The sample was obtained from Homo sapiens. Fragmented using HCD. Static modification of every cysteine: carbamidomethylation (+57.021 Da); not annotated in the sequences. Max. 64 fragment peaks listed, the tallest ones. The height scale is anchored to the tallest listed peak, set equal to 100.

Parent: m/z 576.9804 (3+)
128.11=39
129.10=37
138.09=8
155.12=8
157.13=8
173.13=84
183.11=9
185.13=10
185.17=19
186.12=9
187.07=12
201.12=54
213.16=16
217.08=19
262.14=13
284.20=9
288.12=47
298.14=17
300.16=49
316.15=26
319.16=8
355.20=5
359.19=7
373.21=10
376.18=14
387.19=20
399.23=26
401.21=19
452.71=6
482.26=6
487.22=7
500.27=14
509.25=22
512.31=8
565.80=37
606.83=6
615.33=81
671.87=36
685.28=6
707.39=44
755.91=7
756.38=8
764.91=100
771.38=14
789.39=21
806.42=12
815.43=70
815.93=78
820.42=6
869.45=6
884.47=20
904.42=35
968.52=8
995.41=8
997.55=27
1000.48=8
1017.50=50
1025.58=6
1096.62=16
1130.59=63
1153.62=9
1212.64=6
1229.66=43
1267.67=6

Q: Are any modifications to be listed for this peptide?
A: Modifications to report: none.

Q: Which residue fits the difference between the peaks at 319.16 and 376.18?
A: The separation is 57.02, consistent with glycine (G) at residue mass 57.02.

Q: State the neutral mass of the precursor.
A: Result 1727.919 Da; calc: (m/z − 1.00728) × 3.

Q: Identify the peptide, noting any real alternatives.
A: VTDAIVLLDREQGGKD
Est. probability: 0.99

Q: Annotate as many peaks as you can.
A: 262.14 is y2, 319.16 is y3, 376.18 is y4, 789.39 is y7, 904.42 is y8, 452.71 is y8++, 1017.50 is y9, 509.25 is y9++, 1130.59 is y10, 565.80 is y10++, 1229.66 is y11, 615.33 is y11++, 671.87 is y12++, 707.39 is y13++, 764.91 is y14++, 815.43 is y15++, 201.12 is b2, 316.15 is b3, 387.19 is b4, 500.27 is b5, 487.22 is y5-NH3, 771.38 is y7-H2O, 1000.48 is y9-NH3, 1212.64 is y11-NH3, 755.91 is y14-H2O++, 806.42 is y15-H2O++, 183.11 is b2-H2O, 298.14 is b3-H2O, 482.26 is b5-H2O, 173.13 is a2, 359.19 is a4, 157.13 is int. AI-CO, 185.13 is int. AI, 185.17 is int. IV-CO, 186.12 is int. GK, 187.07 is int. DA, 213.16 is int. IV, 217.08 is int. TD, 284.20 is int. AIV, 288.12 is int. TDA, 300.16 is int. DAI, 399.23 is int. DAIV, 401.21 is int. TDAI, 815.93 is y15++ iso1

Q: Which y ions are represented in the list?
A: y2, y3, y4, y7, y8, y9, y10, y11, y12, y13, y14 and y15.

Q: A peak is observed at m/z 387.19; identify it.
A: That's b4 at m/z 387.19, in other words the first 4 residues (VTDA), charge 1+.